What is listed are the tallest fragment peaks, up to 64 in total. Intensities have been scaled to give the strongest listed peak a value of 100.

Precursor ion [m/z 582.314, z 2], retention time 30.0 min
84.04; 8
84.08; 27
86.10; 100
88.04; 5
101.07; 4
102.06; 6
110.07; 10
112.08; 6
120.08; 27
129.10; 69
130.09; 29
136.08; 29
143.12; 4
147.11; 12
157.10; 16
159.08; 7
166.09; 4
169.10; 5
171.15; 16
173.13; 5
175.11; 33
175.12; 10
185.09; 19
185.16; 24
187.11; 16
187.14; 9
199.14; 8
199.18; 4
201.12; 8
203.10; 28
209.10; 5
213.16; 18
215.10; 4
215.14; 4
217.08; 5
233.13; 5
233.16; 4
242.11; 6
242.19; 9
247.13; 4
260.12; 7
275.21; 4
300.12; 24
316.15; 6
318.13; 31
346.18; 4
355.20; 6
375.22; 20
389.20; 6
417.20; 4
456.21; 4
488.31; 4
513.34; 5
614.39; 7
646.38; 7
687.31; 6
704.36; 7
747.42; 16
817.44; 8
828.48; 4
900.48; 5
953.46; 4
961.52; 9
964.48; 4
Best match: TTDVTGTIKLD, probability 99%
Mods: none | Bond coverage: 7 of 10 | From protein: Elongation factor Tu (tuf, B5Y989) | Location: 346-356 | Species: Coprothermobacter proteolyticus | Order taken from the database: G6-T7, L10-D11
What each peak is: 84.08 imm K-17; 86.10 imm L/I; 88.04 imm D; 175.11 a2; 185.09 b2-18; 203.10 b2; 242.11 TGT-18 internal; 247.13 y2; 260.12 TGT internal; 300.12 b3-18; 316.15 TDV internal; 318.13 b3; 375.22 y3; 389.20 a4; 417.20 b4; 488.31 y4; 646.38 y6; 747.42 y7; 828.48 y8-18; 900.48 b9-17; 961.52 y9

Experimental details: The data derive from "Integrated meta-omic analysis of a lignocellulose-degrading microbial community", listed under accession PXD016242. Sample conditions: organism: SEM1b microbial consortium (Ruminiclostridium thermocellum, Coprothermobacter proteolyticus, Methanothermobacter thermautotrophicus and others); material: cells from culture; medium: spruce cellulose medium; time: 23 h. Proteins were subjected to digestion with trypsin. Spectra were acquired by HCD fragmentation; the instrument was Q Exactive.